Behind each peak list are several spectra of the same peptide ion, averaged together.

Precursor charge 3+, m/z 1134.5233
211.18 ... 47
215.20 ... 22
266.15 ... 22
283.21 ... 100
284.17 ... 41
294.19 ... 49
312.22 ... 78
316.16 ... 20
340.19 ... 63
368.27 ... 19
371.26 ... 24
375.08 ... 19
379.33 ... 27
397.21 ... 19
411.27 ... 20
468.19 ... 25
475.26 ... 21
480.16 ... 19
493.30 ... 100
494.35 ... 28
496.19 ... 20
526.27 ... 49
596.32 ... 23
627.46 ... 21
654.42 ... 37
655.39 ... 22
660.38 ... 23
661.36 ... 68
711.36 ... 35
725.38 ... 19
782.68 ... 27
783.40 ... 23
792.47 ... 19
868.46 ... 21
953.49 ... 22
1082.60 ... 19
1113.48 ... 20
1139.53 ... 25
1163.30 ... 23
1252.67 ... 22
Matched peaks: 266.15 b(3)-H2O; 283.21 y(2); 379.33 b(4)-H2O; 397.21 b(4); 475.26 y(4)-H2O; 493.30 y(4); 494.35 y(4) 13C; 526.27 b(5); 654.42 b(6); 661.36 y(6); 711.36 b(7); 792.47 y(7); 1082.60 b(11) or b(21)-H2O 2+; 1139.53 b(12); 1252.67 b(13)
Peptide matches:
1. ADPLEQGAGDQGLM[+15.9949]FGYATNETDVLMPAPITY (prob. 80%)
2. ADPLEQGAGDQGLMFGYATNETDVLM[+15.9949]PAPITY (prob. 5%)
Same sequence; the site is what is uncertain.
Protein: S-adenosylmethionine synthase (metK, P0A817); Protein positions: 110-141

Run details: The sample under study is from Escherichia coli. The spectra were recorded with HCD fragmentation. Low-resolution MS/MS; allow 0.5 m/z on fragment masses.